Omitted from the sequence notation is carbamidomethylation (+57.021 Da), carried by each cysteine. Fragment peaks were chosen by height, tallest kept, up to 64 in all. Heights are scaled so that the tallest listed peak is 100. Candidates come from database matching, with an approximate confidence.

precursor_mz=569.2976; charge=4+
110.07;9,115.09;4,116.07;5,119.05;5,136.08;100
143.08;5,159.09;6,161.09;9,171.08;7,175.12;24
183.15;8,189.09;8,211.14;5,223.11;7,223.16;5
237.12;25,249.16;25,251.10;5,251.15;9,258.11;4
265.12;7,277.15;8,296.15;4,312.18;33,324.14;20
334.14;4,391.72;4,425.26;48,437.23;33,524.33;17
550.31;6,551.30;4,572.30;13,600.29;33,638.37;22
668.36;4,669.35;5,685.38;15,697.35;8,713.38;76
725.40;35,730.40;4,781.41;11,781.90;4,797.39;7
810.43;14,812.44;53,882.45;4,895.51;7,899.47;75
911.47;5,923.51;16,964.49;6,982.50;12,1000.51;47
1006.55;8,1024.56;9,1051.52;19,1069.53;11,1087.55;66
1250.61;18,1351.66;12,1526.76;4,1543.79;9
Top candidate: YLWHIPLTYSTSSSNVIHR [99%]
Cleavages seen: 16 of 18 | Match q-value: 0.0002 | Precursor neutral mass: 2273.161 Da | Stretches of unproven order: Y1-L2, W3-H4
Interpreted peaks: 110.07 -> imm H, 136.08 -> imm Y, 159.09 -> imm W, 161.09 -> ST-CO internal, 171.08 -> ST-H2O internal, 175.12 -> y1, 183.15 -> IP-CO internal, 189.09 -> ST internal, 211.14 -> IP internal, 223.11 -> YS-CO internal, 223.16 -> HI-CO internal, 237.12 -> TY-CO internal, 249.16 -> a2, 251.10 -> YS internal, 251.15 -> HI internal, 265.12 -> TY internal, 277.15 -> b2, 296.15 -> WH-CO internal, 312.18 -> y2, 324.14 -> WH internal, 425.26 -> y3, 437.23 -> LWH internal, 524.33 -> y4, 550.31 -> LWHI internal, 572.30 -> a4, 600.29 -> b4, 638.37 -> y5, 685.38 -> a5, 713.38 -> b5, 725.40 -> y6, 810.43 -> b6, 812.44 -> y7, 882.45 -> y8-NH3, 895.51 -> a7, 899.47 -> y8, 923.51 -> b7, 982.50 -> y9-H2O, 1000.51 -> y9, 1006.55 -> b8-H2O, 1024.56 -> b8, 1069.53 -> y10-H2O, 1087.55 -> y10, 1250.61 -> y11, 1351.66 -> y12, 1543.79 -> y14-H2O

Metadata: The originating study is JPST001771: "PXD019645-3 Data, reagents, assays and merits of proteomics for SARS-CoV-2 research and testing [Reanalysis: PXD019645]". Recorded for this sample: material: cells. Digestion of the proteins employed trypsin. Spectra from Orbitrap Fusion Lumos.